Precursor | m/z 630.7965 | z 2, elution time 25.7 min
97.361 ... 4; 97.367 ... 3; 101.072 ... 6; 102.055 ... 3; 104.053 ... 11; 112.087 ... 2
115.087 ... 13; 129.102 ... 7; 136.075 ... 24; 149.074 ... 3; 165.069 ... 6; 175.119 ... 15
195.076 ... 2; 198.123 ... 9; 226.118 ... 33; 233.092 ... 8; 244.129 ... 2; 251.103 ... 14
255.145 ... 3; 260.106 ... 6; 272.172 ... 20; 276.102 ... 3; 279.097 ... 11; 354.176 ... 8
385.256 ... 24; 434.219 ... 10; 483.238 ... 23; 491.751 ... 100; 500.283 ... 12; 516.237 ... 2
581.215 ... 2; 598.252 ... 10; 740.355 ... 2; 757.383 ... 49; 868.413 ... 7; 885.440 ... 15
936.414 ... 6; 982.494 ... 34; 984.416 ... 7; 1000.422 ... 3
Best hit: YDPQQEDLPR
Reliability: almost certain
PTMs: none
Molecular formula: C54H81N15O20
Theoretical neutral mass: 1259.5782 Da
Mass error: +0.2 ppm
Matched intensity: 81%
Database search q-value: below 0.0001
Taxon: Paracoccus denitrificans
Precursor neutral mass: 1259.578 Da
Interpreted peaks: y8++ 491.75, y6+ 757.38, y8+ 982.49, int PQ 226.12, imm. Y 136.08, y3+ 385.26, y8-NH3++ 483.24, y2+ 272.17, y1+ 175.12, y7+ 885.44, a2+ 251.10, y4+ 500.28, b2+ 279.10, y7-H2O++ 434.22, int PQ-CO 198.12, int PQQ 354.18, y7-NH3+ 868.41, imm. Q 101.07, y2-NH3+ 255.15, imm. E 102.06, y6-NH3+ 740.36, imm. R-NH3 112.09

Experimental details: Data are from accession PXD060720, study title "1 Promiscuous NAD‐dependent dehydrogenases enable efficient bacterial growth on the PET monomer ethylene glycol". Sample from Paracoccus denitrificans SD1. Protease for the digest: trypsin. The measurements used Orbitrap Exploris 480 as the mass spectrometer and HCD for fragmentation.